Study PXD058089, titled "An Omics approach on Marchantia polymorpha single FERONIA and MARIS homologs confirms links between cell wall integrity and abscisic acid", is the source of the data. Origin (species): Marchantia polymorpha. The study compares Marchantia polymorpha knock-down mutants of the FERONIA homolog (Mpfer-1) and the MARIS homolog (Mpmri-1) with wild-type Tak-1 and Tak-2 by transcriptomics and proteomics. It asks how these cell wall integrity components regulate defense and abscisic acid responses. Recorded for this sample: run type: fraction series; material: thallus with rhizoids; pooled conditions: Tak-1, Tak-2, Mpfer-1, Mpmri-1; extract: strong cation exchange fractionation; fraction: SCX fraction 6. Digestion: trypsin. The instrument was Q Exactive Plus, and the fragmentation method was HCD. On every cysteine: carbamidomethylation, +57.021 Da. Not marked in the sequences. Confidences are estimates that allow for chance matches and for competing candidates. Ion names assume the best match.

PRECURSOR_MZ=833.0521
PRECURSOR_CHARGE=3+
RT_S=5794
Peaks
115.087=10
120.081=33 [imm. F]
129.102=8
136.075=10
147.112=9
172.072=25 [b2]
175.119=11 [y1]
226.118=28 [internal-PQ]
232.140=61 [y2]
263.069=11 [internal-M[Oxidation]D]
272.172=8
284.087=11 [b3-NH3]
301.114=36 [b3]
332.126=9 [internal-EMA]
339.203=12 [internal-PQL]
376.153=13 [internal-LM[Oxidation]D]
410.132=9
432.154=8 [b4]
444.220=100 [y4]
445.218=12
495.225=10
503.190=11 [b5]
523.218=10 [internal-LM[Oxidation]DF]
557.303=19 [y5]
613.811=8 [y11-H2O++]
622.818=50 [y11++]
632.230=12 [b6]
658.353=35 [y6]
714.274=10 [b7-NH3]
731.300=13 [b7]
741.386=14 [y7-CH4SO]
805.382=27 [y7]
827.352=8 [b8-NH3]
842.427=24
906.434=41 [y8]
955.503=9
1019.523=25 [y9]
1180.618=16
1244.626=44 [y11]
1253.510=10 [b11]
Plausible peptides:
* GNEMAEVLM[Oxidation]DFPQLTM[Oxidation]TLPDGR 0.99
Theoretical neutral mass: 2496.1335 Da
Precursor error: +0.4 ppm
Matched intensity: 85%
Backbone bonds with an ion: 15 of 21
Measured neutral mass: 2496.134 Da